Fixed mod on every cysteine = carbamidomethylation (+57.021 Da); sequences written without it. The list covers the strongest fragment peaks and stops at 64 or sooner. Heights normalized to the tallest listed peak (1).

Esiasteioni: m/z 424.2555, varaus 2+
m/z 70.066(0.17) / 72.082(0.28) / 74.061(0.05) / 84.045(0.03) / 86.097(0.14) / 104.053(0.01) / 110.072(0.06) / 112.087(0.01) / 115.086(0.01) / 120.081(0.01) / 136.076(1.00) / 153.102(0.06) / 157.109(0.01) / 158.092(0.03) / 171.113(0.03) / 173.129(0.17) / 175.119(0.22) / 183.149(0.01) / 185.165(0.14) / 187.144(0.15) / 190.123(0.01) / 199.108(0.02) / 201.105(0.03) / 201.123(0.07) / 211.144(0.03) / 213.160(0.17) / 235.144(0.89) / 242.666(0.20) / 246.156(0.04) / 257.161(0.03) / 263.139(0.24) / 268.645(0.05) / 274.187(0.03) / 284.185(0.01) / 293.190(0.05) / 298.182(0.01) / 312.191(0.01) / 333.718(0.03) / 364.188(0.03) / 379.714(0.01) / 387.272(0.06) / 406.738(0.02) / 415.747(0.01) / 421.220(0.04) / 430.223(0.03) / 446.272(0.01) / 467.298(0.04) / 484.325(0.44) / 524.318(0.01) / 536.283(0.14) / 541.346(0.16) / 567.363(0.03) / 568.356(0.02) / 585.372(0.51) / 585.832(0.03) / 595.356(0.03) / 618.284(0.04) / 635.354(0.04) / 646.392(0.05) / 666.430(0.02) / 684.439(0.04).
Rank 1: YVTPLVR, probability 99%
Modified residues: none
Elemental formula: C40H66N10O10
Calculated mass: 846.4963 Da
Share of listed intensity explained: 82%
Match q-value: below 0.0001
Protein match: Dihydrolipoamide acetyltransferase component of pyruvate dehydrogenase complex (sucB, Q0RFF3)
Precursor neutral mass: 846.496 Da
Stretches of unproven order: none
Annotated peaks: {"70.07": "immonium P", "72.08": "immonium V", "74.06": "immonium T", "86.10": "immonium L/I", "112.09": "immonium R-NH3", "136.08": "immonium Y", "157.11": "y1-H2O", "158.09": "y1-NH3", "171.11": "int. TP-CO", "173.13": "int. VT-CO", "175.12": "y1", "183.15": "int. PL-CO", "185.17": "int. LV-CO", "199.11": "int. TP", "201.12": "int. VT", "211.14": "int. PL", "213.16": "int. LV", "235.14": "a2", "242.67": "y4²⁺", "257.16": "y2-NH3", "263.14": "b2", "274.19": "y2", "284.19": "y5-H2O²⁺", "293.19": "y5²⁺", "312.19": "int. TPL", "333.72": "y6-H2O²⁺", "364.19": "b3", "387.27": "y3", "415.75": "precursor-NH3²⁺", "467.30": "y4-NH3", "484.33": "y4", "567.36": "y5-H2O", "585.37": "y5", "666.43": "y6-H2O", "684.44": "y6"}

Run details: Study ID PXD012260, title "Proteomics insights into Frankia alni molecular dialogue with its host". Taxonomy: Frankia alni ACN14a. Sample details: strain: ACN14a. Proteins were digested with trypsin. Acquisition instrument: Q Exactive.